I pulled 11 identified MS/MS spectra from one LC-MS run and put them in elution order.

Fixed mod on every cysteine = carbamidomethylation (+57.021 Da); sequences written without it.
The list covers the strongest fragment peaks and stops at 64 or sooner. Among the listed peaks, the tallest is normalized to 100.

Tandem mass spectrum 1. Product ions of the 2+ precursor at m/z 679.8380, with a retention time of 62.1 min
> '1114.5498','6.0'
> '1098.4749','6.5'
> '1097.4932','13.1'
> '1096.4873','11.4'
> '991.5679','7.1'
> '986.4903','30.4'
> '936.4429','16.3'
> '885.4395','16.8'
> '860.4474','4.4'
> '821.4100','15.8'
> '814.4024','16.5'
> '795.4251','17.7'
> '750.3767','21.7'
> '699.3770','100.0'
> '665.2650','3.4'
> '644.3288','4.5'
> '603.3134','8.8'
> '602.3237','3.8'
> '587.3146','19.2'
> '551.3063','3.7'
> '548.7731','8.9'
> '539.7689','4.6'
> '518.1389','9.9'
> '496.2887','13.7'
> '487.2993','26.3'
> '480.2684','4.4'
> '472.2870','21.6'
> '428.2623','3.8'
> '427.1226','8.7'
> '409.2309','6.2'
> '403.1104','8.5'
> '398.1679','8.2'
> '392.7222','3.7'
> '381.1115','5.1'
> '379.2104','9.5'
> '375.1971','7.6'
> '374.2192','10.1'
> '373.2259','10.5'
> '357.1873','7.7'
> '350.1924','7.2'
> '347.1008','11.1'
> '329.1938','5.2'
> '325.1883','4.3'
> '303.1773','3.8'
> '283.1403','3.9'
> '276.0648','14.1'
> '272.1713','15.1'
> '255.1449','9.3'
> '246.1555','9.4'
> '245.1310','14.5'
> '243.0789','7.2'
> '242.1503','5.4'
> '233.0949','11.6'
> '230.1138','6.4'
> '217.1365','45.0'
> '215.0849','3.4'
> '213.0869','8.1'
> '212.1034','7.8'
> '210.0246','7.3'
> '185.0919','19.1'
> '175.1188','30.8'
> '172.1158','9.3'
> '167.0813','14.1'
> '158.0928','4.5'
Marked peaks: 175.1188 y1 +R, 303.1773 y2 +Q, 374.2192 y3 +A, 487.2993 y4 +L, 602.3237 y5 +D, 699.3770 y6 +P, 350.1924 y6++, 814.4024 y7 +D, 885.4395 y8 +A, 986.4903 y9 +T, 1114.5498 y10 +Q, 245.1310 b2 +ML, 158.0928 y1-NH3, 357.1873 y3-NH3, 548.7731 y10-H2O++, 217.1365 a2, 185.0919 int(DP-CO), 212.1034 int(QT-H2O), 213.0869 int(DP), 230.1138 int(QT), 242.1503 int(LQ)
Candidates, best first:
  MLQTADPDLAQR [99%]
PTMs: none
Calculated monoisotopic mass: 1357.6660 Da
Intensity explained: 48%
Neutral mass: 1357.661 Da
Order not fixed by the main ion series: M1-L2
Another precursor seems to contribute: EMCDAYDVTPR [z=2] - 272.1713 y2, 472.2870 y4, 587.3146 y5, 750.3767 y6, 821.4100 y7, 936.4429 y8

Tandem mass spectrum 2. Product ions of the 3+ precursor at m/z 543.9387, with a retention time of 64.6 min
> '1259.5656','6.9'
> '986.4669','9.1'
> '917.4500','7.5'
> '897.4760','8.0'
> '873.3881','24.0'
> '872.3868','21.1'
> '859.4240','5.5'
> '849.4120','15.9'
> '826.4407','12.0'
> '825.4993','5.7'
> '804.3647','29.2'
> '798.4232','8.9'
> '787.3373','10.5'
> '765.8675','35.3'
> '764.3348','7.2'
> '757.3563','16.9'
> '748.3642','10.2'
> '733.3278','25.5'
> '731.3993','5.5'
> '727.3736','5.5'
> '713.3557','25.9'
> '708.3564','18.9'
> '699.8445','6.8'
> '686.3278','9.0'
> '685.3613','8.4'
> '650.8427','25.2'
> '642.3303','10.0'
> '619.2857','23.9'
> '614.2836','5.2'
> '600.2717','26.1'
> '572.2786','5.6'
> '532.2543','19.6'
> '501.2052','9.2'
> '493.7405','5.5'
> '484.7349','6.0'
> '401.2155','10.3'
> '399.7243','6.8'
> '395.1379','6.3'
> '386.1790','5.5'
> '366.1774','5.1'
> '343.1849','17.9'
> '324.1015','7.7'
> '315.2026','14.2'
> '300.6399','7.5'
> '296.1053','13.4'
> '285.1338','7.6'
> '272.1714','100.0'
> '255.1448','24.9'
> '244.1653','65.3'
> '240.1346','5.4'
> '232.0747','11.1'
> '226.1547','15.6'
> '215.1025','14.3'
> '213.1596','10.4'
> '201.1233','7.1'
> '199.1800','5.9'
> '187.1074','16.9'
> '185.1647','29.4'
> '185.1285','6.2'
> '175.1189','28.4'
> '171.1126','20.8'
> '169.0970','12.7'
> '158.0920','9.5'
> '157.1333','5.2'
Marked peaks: 175.1189 y1 +R, 272.1714 y2 +P, 401.2155 y3 +E, 532.2543 y4 +M, 619.2857 y5 +S, 733.3278 y6 +N, 804.3647 y7 +A, 917.4500 y8 +I, 650.8427 y11++ +NRI, 708.3564 y12++ +D, 765.8675 y13++ +D, 215.1025 b2 +VD, 600.2717 b5 +DNR, 300.6399 b5++, 713.3557 b6 +I, 826.4407 b7 +I, 897.4760 b8 +A, 158.0920 y1-NH3, 255.1448 y2-NH3, 787.3373 y7-NH3, 642.3303 y11-NH3++, 699.8445 y12-NH3++, 757.3563 y13-NH3++, 187.1074 a2, 572.2786 a5, 685.3613 a6, 157.1333 int(IA-CO), 185.1285 int(IA), 386.1790 int(DNR), 501.2052 int(DDNR)
Candidates, best first:
  VDDNRIIANSMEPR [99%]
PTMs: none
Calculated monoisotopic mass: 1628.7941 Da
Intensity explained: 57%
Neutral mass: 1628.794 Da
Order not fixed by the main ion series: N4-R5

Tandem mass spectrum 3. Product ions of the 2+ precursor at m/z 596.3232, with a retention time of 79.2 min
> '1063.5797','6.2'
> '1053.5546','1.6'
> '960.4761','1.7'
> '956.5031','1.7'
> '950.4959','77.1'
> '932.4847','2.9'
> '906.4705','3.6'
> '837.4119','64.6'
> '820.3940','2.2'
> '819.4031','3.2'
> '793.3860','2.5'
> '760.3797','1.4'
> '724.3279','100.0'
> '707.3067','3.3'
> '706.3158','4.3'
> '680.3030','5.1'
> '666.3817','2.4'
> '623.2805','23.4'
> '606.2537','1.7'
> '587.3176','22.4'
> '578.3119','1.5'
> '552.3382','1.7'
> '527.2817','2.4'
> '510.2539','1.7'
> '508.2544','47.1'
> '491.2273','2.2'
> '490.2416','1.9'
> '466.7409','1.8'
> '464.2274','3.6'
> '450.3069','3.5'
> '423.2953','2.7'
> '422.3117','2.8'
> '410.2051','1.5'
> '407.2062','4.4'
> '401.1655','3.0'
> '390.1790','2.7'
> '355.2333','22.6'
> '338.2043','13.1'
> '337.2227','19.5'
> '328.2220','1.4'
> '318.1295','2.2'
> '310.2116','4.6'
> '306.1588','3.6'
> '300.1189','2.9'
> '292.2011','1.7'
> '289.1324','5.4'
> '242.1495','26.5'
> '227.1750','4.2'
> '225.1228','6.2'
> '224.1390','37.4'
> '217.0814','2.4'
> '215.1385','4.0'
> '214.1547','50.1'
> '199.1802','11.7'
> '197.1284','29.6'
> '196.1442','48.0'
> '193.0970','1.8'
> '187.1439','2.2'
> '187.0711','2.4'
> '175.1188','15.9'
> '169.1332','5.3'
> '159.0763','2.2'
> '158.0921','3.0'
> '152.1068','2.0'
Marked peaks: 175.1188 y1 +R, 306.1588 y2 +M, 407.2062 y3 +T, 508.2544 y4 +T, 623.2805 y5 +D, 724.3279 y6 +T, 837.4119 y7 +I, 950.4959 y8 +L, 1063.5797 y9 +L, 242.1495 b2 +QL, 355.2333 b3 +L, 158.0921 y1-NH3, 289.1324 y2-NH3, 390.1790 y3-NH3, 490.2416 y4-H2O, 491.2273 y4-NH3, 606.2537 y5-NH3, 706.3158 y6-H2O, 707.3067 y6-NH3, 819.4031 y7-H2O, 410.2051 y7-H2O++, 932.4847 y8-H2O, 224.1390 b2-H2O, 225.1228 b2-NH3, 337.2227 b3-H2O, 338.2043 b3-NH3, 450.3069 b4-H2O, 552.3382 b5-NH3, 666.3817 b6-H2O, 214.1547 a2, 587.3176 prec-H2O++, 187.1439 int(IT-CO), 197.1284 int(IT-H2O), 199.1802 int(LL-CO), 215.1385 int(IT), 217.0814 int(TD), 227.1750 int(LL), 300.1189 int(TDT-H2O), 310.2116 int(LIT-H2O), 318.1295 int(TDT), 328.2220 int(LIT)
Candidates, best first:
  QLLITDTTMR [99%]
PTMs: none
Calculated monoisotopic mass: 1190.6329 Da
Intensity explained: 86%
Neutral mass: 1190.632 Da
Order not fixed by the main ion series: none

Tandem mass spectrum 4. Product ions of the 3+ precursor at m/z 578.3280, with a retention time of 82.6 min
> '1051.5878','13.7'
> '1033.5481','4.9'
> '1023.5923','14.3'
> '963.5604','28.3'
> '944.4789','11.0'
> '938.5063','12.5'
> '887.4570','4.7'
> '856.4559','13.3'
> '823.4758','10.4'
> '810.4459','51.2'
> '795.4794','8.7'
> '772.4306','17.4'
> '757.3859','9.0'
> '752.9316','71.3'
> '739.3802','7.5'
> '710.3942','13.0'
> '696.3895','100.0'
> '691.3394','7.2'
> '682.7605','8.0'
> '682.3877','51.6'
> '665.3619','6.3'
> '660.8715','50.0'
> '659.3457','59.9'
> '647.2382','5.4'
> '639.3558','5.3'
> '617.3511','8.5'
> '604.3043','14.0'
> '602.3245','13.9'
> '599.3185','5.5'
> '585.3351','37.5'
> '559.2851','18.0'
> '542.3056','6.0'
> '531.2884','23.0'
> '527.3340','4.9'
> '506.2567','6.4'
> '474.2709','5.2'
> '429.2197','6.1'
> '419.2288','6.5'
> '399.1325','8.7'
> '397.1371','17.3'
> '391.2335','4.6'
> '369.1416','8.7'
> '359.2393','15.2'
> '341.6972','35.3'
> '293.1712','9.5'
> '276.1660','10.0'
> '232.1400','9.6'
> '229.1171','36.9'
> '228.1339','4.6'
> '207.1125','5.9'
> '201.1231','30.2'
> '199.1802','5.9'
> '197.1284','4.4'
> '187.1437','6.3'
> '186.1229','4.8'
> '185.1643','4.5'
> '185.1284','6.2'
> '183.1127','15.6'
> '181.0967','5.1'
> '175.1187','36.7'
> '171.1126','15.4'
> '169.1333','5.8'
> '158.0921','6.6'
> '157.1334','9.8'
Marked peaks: 175.1187 y1 +R, 359.2393 y3 +IA, 585.3351 y5 +PE, 293.1712 y5++, 682.3877 y6 +P, 341.6972 y6++, 963.5604 y9 +PAL, 617.3511 y11++ +NR, 660.8715 y12++ +S, 696.3895 y13++ +A, 752.9316 y14++ +I, 810.4459 y15++ +D, 229.1171 b2 +LD, 938.5063 b9, 1051.5878 b10 +L, 158.0921 y1-NH3, 665.3619 y6-NH3, 201.1231 a2, 1023.5923 a10, 157.1334 int(IA-CO), 185.1284 int(IA), 429.2197 int(ASNR)
Candidates, best first:
  LDIASNRPALPPEIAR [99%]
PTMs: none
Calculated monoisotopic mass: 1731.9632 Da
Intensity explained: 60%
Neutral mass: 1731.962 Da
Order not fixed by the main ion series: N6-R7, P8-A9, P12-E13, I14-A15

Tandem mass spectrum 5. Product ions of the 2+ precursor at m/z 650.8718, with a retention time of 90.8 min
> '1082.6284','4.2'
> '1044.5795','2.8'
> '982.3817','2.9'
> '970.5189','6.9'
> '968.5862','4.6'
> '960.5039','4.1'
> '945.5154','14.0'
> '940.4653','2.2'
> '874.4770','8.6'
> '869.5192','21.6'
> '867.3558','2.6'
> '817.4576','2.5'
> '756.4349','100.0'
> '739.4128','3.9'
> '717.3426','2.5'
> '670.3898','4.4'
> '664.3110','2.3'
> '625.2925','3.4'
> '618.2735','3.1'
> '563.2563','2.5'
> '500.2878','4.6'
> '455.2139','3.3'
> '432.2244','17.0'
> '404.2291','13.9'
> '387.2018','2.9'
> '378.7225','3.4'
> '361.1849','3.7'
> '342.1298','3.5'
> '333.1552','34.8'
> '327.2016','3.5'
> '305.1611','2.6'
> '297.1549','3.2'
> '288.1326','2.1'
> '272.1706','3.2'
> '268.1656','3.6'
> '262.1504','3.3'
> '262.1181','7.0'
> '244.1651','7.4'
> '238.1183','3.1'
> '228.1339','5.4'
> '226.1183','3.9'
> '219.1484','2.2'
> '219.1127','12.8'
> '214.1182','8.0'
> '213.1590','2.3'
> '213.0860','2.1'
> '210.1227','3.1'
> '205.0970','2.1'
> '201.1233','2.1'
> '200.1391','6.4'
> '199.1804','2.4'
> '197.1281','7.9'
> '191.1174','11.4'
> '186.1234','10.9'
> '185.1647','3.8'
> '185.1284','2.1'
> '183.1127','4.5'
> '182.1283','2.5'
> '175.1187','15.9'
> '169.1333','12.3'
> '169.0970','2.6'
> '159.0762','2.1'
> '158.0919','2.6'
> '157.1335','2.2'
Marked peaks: 175.1187 y1 +R, 756.4349 y7, 378.7225 y7++, 869.5192 y8 +I, 968.5862 y9 +V, 1082.6284 y10 +N, 219.1127 b2 +AF, 333.1552 b3 +N, 432.2244 b4 +V, 158.0919 y1-NH3, 739.4128 y7-NH3, 191.1174 a2, 305.1611 a3, 404.2291 a4, 185.1647 int(VI-CO), 186.1234 int(NV-CO), 213.1590 int(VI), 214.1182 int(NV), 226.1183 int(PQ), 262.1181 int(FN), 297.1549 int(PQA), 327.2016 int(NVI), 361.1849 int(FNV)
Candidates, best first:
  AFNVIPQAATIR [90%]
PTMs: none
Calculated monoisotopic mass: 1299.7299 Da
Intensity explained: 64%
Neutral mass: 1299.729 Da
Order not fixed by the main ion series: A1-F2, P6-I11
Another precursor seems to contribute: GTPVAGFGPLVER [z=2] - 159.0762 b2, 670.3898 y6, 817.4576 y7, 874.4770 y8, 945.5154 y9, 1044.5795 y10

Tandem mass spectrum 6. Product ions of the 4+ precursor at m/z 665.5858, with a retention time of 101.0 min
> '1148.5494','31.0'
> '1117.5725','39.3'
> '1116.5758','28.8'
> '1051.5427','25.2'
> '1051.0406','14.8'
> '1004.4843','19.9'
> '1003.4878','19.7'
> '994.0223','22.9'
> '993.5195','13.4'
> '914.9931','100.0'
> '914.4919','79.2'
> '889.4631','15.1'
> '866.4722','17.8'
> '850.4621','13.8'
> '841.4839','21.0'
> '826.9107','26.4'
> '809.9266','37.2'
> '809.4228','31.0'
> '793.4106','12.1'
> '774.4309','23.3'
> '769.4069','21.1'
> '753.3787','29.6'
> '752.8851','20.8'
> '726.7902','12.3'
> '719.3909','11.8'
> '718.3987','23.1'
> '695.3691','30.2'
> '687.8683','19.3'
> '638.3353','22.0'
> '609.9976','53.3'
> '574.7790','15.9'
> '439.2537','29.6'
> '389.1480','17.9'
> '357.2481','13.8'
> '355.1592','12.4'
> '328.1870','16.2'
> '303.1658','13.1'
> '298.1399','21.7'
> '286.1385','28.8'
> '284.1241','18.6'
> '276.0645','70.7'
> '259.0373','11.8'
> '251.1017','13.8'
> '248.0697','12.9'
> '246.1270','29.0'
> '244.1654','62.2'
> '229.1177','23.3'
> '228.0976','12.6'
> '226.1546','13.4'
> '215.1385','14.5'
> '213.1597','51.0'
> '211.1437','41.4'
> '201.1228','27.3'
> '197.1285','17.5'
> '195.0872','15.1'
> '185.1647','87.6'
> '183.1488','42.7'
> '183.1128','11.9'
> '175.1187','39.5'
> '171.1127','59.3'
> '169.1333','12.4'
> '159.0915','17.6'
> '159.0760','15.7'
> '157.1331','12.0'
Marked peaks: 244.1654 y2 +PK, 1148.5494 y9, 574.7790 y9++, 695.3691 y11++ +IK, 752.8851 y12++ +D, 809.4228 y13++ +I, 914.4919 y15++ +PL, 609.9976 y15+++, 993.5195 y17++ +GT, 1051.0406 y18++ +D, 171.1127 b2 +GL, 286.1385 b3 +D, 226.1546 y2-H2O, 328.1870 y3-NH3, 389.1480 int(LDC), 439.2537 int(PLID), 809.9266 y13++ 13C, 914.9931 y15++ 13C, 994.0223 y17++ 13C, 1051.5427 y18++ 13C
Candidates, best first:
  GLDCLDGTPLIDIKPNRCEFTPK [90%]
PTMs: only the fixed ones
Calculated monoisotopic mass: 2658.3146 Da
Intensity explained: 40%
Neutral mass: 2658.314 Da
Order not fixed by the main ion series: G1-L2, C4-L5, G7-T8, P9-L10, I13-K14, P15-T21, P22-K23

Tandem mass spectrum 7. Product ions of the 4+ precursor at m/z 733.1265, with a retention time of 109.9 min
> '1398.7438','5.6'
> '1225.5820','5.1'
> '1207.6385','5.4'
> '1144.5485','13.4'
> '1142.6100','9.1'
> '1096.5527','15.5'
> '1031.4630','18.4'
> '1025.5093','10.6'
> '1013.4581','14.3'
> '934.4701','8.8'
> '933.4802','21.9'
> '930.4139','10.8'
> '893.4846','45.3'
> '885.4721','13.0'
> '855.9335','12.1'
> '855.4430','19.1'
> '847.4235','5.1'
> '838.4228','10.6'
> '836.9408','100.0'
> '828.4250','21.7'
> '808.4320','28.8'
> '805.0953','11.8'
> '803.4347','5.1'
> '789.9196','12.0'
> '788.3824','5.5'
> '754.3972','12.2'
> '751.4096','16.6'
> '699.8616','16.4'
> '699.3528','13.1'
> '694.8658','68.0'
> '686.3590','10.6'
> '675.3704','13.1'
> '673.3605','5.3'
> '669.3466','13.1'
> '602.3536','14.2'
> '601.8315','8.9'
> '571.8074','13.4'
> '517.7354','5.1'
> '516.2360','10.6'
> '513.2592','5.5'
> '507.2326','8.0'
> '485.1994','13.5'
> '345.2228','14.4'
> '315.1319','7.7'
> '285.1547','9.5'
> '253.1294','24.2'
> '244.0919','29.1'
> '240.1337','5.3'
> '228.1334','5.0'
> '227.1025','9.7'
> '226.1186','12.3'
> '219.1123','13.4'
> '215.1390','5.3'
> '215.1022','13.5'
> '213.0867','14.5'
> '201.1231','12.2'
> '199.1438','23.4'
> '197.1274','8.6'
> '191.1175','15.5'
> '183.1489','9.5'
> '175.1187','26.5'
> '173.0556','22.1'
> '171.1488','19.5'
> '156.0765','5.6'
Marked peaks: 175.1187 y1 +R, 345.2228 y3 +VA, 673.3605 y6 +QAE, 933.4802 y8 +PY, 601.8315 y10++ +RL, 694.8658 y12++ +GE, 751.4096 y13++ +L, 808.4320 y14++ +N, 836.9408 y15++ +G, 893.4846 y16++ +L, 173.0556 b2 +DG, 244.0919 b3 +A, 315.1319 b4 +A, 930.4139 b10, 1031.4630 b11 +T, 516.2360 b11++, 1144.5485 b12 +L, 828.4250 y15-NH3++, 1398.7438 y27-H2O++, 1013.4581 b11-H2O, 507.2326 b11-H2O++, 197.1274 int(TL-H2O), 215.1390 int(TL), 228.1334 int(NL), 285.1547 int(LGN)
Candidates, best first:
  DGAASGKVEDTLLGNLGERLPYQAEVAR [90%]
PTMs: none
Calculated monoisotopic mass: 2928.4941 Da
Intensity explained: 53%
Neutral mass: 2928.477 Da
Order not fixed by the main ion series: D1-G2, S5-D10, G17-E18, R19-L20, P21-Y22, Q23-E25, V26-A27

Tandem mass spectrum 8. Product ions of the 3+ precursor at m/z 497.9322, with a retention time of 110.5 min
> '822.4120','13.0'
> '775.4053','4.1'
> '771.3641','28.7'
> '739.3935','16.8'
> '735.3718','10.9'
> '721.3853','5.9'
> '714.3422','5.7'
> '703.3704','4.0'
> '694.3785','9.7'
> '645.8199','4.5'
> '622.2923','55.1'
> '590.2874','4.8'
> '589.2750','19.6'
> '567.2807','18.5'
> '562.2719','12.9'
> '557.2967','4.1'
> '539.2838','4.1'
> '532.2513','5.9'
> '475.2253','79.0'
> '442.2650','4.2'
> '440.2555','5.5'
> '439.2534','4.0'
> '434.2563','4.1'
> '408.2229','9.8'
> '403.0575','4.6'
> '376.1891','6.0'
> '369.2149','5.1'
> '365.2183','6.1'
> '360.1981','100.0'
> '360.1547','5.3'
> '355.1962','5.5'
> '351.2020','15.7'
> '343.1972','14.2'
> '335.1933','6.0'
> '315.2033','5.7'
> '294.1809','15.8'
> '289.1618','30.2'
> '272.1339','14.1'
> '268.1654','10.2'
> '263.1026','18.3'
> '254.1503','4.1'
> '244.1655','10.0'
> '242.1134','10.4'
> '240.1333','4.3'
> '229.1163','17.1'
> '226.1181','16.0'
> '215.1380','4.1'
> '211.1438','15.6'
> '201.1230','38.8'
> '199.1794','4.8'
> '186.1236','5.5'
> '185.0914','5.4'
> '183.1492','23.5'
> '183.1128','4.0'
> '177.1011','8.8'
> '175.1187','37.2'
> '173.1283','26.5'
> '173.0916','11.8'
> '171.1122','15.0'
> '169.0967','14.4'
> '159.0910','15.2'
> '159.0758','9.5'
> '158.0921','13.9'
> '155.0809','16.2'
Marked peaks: 175.1187 y1 +R, 289.1618 y3 +GG, 360.1981 y4 +A, 475.2253 y5 +D, 622.2923 y6 +F, 735.3718 y7 +L, 822.4120 y8 +S, 185.0914 b2 +SP, 242.1134 b3 +G, 355.1962 b4 +L, 557.2967 b6 +TT, 158.0921 y1-NH3, 272.1339 y3-NH3, 539.2838 b6-H2O, 739.3935 b8-H2O, 155.0809 int(PG), 171.1122 int(GL), 173.1283 int(LS-CO), 183.1128 int(LS-H2O), 201.1230 int(LS), 215.1380 int(LT), 263.1026 int(FD), 268.1654 int(PGL), 369.2149 int(PGLT), 376.1891 int(LFD)
Candidates, best first:
  SPGLTTLSLFDAGGR [99%]
PTMs: none
Calculated monoisotopic mass: 1490.7729 Da
Intensity explained: 59%
Neutral mass: 1490.775 Da
Order not fixed by the main ion series: S1-P2

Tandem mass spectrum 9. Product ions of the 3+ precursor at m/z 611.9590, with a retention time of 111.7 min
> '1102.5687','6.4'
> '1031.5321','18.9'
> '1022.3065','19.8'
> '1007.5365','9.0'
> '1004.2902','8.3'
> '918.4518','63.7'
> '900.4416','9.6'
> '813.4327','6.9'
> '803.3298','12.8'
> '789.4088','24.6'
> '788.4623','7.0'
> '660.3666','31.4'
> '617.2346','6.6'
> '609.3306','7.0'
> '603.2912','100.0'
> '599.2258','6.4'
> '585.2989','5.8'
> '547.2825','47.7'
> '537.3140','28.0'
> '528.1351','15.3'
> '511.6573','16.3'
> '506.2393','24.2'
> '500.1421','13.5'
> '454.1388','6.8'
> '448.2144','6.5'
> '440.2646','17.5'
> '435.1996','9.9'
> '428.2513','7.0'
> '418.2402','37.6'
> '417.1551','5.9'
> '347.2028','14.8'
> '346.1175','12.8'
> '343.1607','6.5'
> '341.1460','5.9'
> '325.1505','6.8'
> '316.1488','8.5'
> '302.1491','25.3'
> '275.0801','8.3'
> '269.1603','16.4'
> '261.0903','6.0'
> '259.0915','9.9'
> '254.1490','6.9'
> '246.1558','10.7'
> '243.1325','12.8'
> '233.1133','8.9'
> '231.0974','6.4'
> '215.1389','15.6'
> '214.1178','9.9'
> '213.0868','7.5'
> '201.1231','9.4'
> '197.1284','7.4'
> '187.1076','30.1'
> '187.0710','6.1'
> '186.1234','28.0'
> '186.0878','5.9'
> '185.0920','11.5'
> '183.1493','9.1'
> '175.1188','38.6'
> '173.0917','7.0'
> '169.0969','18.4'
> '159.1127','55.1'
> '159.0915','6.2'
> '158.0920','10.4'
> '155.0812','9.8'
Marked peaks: 175.1188 y1 +R, 246.1558 y2 +A, 347.2028 y3 +T, 418.2402 y4 +A, 547.2825 y5 +E, 660.3666 y6 +L, 789.4088 y7 +E, 918.4518 y8 +E, 1031.5321 y9 +I, 1102.5687 y10 +A, 187.1076 b2 +SV, 316.1488 b3 +E, 803.3298 b8, 158.0920 y1-NH3, 900.4416 y8-H2O, 169.0969 b2-H2O, 159.1127 a2, 155.0812 int(AT-H2O), 173.0917 int(AT), 186.0878 int(NA), 215.1389 int(IE-CO), 231.0974 int(EE-CO), 243.1325 int(IE), 259.0915 int(EE), 275.0801 int(CN), 346.1175 int(ACN), 417.1551 int(AACN)
Candidates, best first:
  SVEAACNAIEELEATAR [99%]
PTMs: only the fixed ones
Calculated monoisotopic mass: 1832.8574 Da
Intensity explained: 52%
Neutral mass: 1832.855 Da
Order not fixed by the main ion series: S1-V2, A4-N7

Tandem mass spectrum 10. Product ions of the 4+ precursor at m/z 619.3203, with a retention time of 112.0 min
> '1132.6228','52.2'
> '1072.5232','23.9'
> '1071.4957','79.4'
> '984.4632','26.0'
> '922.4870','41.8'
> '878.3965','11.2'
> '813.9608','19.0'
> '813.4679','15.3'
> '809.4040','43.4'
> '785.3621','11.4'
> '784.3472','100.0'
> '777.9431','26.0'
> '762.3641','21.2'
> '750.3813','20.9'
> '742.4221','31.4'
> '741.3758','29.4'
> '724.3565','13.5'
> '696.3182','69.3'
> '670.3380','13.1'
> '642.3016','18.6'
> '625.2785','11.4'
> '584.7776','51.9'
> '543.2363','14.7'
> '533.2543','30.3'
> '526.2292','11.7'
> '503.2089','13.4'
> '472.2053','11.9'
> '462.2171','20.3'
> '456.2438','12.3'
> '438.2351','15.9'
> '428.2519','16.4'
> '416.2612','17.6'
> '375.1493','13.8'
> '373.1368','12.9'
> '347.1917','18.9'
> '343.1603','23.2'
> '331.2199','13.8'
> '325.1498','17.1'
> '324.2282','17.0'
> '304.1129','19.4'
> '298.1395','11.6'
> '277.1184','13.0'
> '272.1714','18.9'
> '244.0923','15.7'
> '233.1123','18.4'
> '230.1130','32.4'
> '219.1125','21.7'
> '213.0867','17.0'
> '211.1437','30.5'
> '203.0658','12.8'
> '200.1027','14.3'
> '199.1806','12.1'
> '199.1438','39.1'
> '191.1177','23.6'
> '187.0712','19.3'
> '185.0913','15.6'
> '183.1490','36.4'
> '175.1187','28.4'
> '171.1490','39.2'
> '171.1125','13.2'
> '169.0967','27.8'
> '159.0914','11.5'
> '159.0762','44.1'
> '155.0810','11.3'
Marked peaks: 347.1917 y3 +AEK, 462.2171 y4 +D, 533.2543 y5 +A, 696.3182 y6 +Y, 809.4040 y7 +I, 922.4870 y8 +L, 1132.6228 y10 +PL, 199.1438 b2 +VV, 670.3380 b6, 741.3758 b7 +A, 724.3565 b7-NH3, 171.1490 a2, 304.1129 int(TSD), 324.2282 int(PLL), 325.1498 int(VNE-H2O), 343.1603 int(VNE), 373.1368 int(NEE), 375.1493 int(TSDA), 472.2053 int(VNEE)
Candidates, best first:
  VVVNEEAVTSDAQPLLIYADAEK [90%]
PTMs: none
Calculated monoisotopic mass: 2473.2588 Da
Intensity explained: 34%
Neutral mass: 2473.252 Da
Order not fixed by the main ion series: V3-E6, V8-Q13, P14-L15, A21-K23

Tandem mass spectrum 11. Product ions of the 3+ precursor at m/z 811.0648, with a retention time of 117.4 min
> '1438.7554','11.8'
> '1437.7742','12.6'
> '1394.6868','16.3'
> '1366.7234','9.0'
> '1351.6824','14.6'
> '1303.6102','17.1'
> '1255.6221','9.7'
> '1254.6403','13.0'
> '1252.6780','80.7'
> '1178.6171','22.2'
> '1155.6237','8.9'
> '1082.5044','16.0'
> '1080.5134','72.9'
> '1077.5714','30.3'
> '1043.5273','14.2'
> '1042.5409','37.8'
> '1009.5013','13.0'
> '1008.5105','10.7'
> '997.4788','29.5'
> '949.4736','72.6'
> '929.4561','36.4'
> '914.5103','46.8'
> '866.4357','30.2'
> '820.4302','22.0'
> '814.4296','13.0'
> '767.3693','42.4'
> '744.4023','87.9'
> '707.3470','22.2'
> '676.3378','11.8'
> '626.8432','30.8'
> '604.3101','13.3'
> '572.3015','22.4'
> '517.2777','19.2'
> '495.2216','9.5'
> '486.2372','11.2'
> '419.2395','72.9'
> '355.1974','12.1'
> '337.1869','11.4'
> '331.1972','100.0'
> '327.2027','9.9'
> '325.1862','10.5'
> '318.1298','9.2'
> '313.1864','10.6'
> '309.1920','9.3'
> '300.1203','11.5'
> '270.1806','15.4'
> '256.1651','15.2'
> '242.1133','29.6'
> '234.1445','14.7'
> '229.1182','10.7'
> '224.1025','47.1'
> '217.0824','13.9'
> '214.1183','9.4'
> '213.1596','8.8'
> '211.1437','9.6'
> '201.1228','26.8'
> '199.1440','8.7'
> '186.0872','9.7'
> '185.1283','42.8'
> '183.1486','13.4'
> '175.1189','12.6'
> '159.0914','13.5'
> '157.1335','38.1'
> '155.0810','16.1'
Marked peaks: 234.1445 y2 +SK, 331.1972 y3 +P, 517.2777 y4 +W, 604.3101 y5 +S, 767.3693 y6 +Y, 866.4357 y7 +V, 997.4788 y8 +M, 1351.6824 y12, 676.3378 y12++, 707.3470 b7, 820.4302 b8 +I, 949.4736 b9 +E, 1080.5134 b10 +M, 313.1864 y3-H2O, 1303.6102 b13-H2O, 224.1025 int(PGS-H2O), 242.1133 int(PGS), 355.1974 int(PGSL), 486.2372 int(PGSLM), 495.2216 int(HDIE), 159.0914 W immonium
Candidates, best first:
  AAQLAHDIEMPGSLMVYSWPSK [98%]
PTMs: none
Calculated monoisotopic mass: 2430.1712 Da
Intensity explained: 40%
Neutral mass: 2430.173 Da
Order not fixed by the main ion series: A1-D7, P11-L14, S21-K22

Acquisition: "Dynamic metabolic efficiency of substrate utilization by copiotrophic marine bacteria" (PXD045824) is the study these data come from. Organisms in this study: Alteromonas macleodii and Ruegeria pomeroyi DSS-3. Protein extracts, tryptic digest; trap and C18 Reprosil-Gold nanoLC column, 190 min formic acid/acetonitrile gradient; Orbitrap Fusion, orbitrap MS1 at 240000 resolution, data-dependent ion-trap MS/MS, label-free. Peptides were generated by digestion with trypsin. The experiment used Orbitrap Fusion as its mass spectrometer.